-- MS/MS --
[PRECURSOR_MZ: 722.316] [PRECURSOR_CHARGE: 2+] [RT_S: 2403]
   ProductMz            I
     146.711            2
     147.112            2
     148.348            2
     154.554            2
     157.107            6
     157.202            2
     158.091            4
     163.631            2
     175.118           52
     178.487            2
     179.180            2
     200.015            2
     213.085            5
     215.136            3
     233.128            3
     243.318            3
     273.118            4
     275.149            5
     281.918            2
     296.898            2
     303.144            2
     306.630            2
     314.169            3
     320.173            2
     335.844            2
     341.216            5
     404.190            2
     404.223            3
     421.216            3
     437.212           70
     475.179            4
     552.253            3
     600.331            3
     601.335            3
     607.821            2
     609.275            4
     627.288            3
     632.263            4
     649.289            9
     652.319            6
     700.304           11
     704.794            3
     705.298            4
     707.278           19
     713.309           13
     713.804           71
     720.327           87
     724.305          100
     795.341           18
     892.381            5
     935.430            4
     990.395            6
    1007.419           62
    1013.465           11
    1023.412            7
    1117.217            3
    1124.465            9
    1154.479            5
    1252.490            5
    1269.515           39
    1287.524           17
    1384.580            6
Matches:
  RYTMGDAPDFDR (near certain)
Mods: none
Cleavages seen: 11 of 11
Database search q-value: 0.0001
Observed mass: 1442.617 Da
Interpreted peaks: y1-H2O+ = 157.107; y1-NH3+ = 158.091; y1+ = 175.118; internal PD = 213.085; y2-NH3+ = 273.118; b2-NH3+ = 303.144; b2+ = 320.173; b3-NH3+ = 404.190; b3+ = 421.216; y3+ = 437.212; internal PDFD = 475.179; b4+ = 552.253; b5+ = 609.275; y5-NH3+ = 632.263; y5+ = 649.289; b6-NH3+ = 707.278; precursor-H2O++ = 713.309; precursor-NH3++ = 713.804; y6+ = 720.327; b6+ = 724.305; b7+ = 795.341; b8+ = 892.381; b9-NH3+ = 990.395; b9+ = 1007.419; y9+ = 1023.412; y10+ = 1124.465; b10+ = 1154.479; b11-NH3+ = 1252.490; b11+ = 1269.515; y11+ = 1287.524

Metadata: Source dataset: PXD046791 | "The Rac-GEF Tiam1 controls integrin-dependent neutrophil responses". The analysed material came from Mus musculus. The study asks how the Rac-GEF Tiam1 controls neutrophil adhesion, migration and effector responses. Proteins binding nucleotide-free GST-Rac1-G15A were pulled down from fMLP-stimulated wild type and Tiam1 knockout mouse neutrophils and identified by mass spectrometry. Proteolytic enzyme: trypsin. Spectra were acquired by HCD fragmentation; the instrument was Orbitrap Fusion Lumos.